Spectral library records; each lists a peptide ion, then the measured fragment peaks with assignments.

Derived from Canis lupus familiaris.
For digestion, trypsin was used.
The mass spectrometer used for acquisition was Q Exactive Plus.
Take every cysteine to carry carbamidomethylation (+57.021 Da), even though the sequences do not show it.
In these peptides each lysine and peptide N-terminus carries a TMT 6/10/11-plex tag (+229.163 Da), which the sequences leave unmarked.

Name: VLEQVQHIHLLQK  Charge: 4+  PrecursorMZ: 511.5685
101.071 = 21 Imm-Q
102.055 = 15 Imm-E
110.072 = 100 Imm-H
120.081 = 10
136.076 = 10
221.103 = 5
223.155 = 19 int. HI-CO
230.170 = 39 tag ion
248.114 = 5
249.098 = 11
251.150 = 18 int. HI
266.124 = 5 int. QH
301.243 = 11 a1
329.238 = 33 b1
364.234 = 5 int. IHL
365.194 = 5 int. VQH
370.198 = 6
376.275 = 41 y1
434.284 = 6 y5(2+)
442.322 = 32 b2
486.324 = 5 y2-H2O
487.308 = 17 y2-NH3
504.334 = 47 y2
518.312 = 6
523.796 = 5 b7-NH3(2+)
532.308 = 22 b7(2+)
543.371 = 6 a3
571.365 = 39 b3
588.395 = 9
588.850 = 9 b8(2+)
614.875 = 5 y8-NH3(2+)
617.418 = 25 y3
643.383 = 7
657.379 = 12 b9(2+)
671.429 = 5 a4
699.423 = 28 b4
730.502 = 12 y4
798.492 = 10 b5
867.560 = 11 y5
926.550 = 16 b6
Est. probability: 99%

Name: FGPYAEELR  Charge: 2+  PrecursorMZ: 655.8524
102.055 = 18 Imm-E
110.072 = 10
120.081 = 17 Imm-F
133.043 = 11
136.076 = 100 Imm-Y
158.092 = 10 y1-NH3
175.119 = 28 y1
188.160 = 9
213.087 = 6
230.066 = 14
230.170 = 81 tag ion
265.118 = 7
288.203 = 25 y2
293.113 = 24
344.213 = 7
349.243 = 8 a1
376.276 = 44
377.237 = 9 b1
393.129 = 15
434.260 = 9 b2
445.260 = 10
505.318 = 29
522.173 = 8
526.215 = 6
536.307 = 17
544.331 = 9
618.404 = 14
694.375 = 9 b4
706.413 = 7
719.455 = 13
765.413 = 9 b5
790.487 = 9
865.420 = 6
878.428 = 7
894.455 = 10 b6
934.463 = 10 y8
949.462 = 7
1023.497 = 11 b7
1153.569 = 12
1154.569 = 16
Est. probability: 99%

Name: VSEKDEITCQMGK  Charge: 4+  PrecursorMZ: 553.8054
101.071 = 11 Imm-Q
102.055 = 17 Imm-E
104.053 = 12 Imm-M
110.072 = 33
115.087 = 8
116.017 = 9
119.082 = 10
120.081 = 19
133.043 = 31 Imm-C(cam)
175.119 = 17
178.064 = 10
188.160 = 8
230.170 = 90 tag ion
248.180 = 10
289.096 = 8 int. CQ
302.182 = 14
329.239 = 13 b1
376.276 = 30 y1
433.297 = 92 y2
442.770 = 10
451.784 = 14 b4(2+)
466.298 = 12
509.303 = 61 b5(2+)
559.826 = 21
563.331 = 12
564.337 = 40 y3
573.323 = 11
573.824 = 100 b6(2+)
588.344 = 8
603.357 = 9
616.373 = 11
630.366 = 29 b7(2+)
633.359 = 8
658.884 = 9
671.885 = 18 b8-H2O(2+)
675.367 = 13 y4-NH3
680.889 = 13 b8(2+)
747.430 = 12
949.506 = 11
950.515 = 17
Est. probability: 99%

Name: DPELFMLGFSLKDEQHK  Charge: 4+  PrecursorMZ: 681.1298
104.053 = 26 Imm-M
110.072 = 18 Imm-H
120.081 = 100 Imm-F
136.076 = 8
159.092 = 21
173.128 = 7 int. SL-CO
183.112 = 5 int. SL-H2O
201.123 = 6 int. SL
230.170 = 47 tag ion
248.181 = 6
257.171 = 5 y2(2+)
345.197 = 17 b1
376.276 = 40 y1
477.324 = 33
513.334 = 12 y2
543.298 = 6 a3
571.291 = 32 b3
576.393 = 9
621.866 = 6 y6(2+)
644.403 = 5
656.381 = 9 a4
678.414 = 7 y7(2+)
684.377 = 50 b4
686.404 = 12
721.921 = 13 y8(2+)
770.442 = 6 y4
795.460 = 8 y9(2+)
803.452 = 9 a5
823.966 = 36 y10(2+)
831.445 = 44 b5
871.502 = 5 y11-H2O(2+)
872.508 = 10
873.490 = 5
880.511 = 14 y11(2+)
946.032 = 4 y12(2+)
962.484 = 17 b6
987.511 = 7
1056.530 = 7
1073.543 = 4
1074.546 = 7
Est. probability: 99%